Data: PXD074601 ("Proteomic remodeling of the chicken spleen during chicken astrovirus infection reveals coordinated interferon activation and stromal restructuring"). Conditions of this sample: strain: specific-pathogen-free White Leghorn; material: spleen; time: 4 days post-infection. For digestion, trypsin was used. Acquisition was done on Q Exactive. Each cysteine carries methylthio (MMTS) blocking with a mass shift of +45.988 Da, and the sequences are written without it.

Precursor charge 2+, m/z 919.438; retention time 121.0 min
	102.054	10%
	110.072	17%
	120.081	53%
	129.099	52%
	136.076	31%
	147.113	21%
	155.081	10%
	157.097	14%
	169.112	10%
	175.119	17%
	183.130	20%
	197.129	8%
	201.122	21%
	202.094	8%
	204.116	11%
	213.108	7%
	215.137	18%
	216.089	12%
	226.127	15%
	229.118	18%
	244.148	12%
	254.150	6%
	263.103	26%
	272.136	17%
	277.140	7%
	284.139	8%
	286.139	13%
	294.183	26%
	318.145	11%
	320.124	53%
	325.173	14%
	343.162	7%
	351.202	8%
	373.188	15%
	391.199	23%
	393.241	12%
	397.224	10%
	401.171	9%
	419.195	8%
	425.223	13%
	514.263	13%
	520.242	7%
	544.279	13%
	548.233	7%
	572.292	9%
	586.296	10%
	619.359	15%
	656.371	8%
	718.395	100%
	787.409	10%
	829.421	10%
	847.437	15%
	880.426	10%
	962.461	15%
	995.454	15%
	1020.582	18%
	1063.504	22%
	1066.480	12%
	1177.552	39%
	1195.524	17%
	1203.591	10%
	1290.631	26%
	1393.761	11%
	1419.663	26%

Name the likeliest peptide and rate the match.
{"FDGVELNTDEPPMVFK": "99%"}

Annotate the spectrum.
102.054 -> imm(E) | 120.081 -> imm(F) | 147.113 -> y1 | 157.097 -> internal-GV | 201.122 -> internal-VE-CO | 229.118 -> internal-VE | 263.103 -> b2 | 286.139 -> internal-GVE | 294.183 -> y2 | 320.124 -> b3 | 391.199 -> a4 | 419.195 -> b4 | 425.223 -> internal-PPMV | 520.242 -> a5 | 548.233 -> b5 | 572.292 -> internal-PPMVF | 718.395 -> y6 | 829.421 -> y7-H2O | 847.437 -> y7 | 962.461 -> y8 | 1063.504 -> y9 | 1177.552 -> y10 | 1290.631 -> y11 | 1419.663 -> y12

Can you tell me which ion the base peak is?
Peak at m/z 718.395, assigned y6: the last 6 residues (PPMVFK), charge 1+.

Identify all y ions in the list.
y1, y2, y6, y7, y8, y9, y10, y11 and y12.

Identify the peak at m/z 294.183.
The peak at m/z 294.183 is y2: the last 2 residues (FK), charge 1+.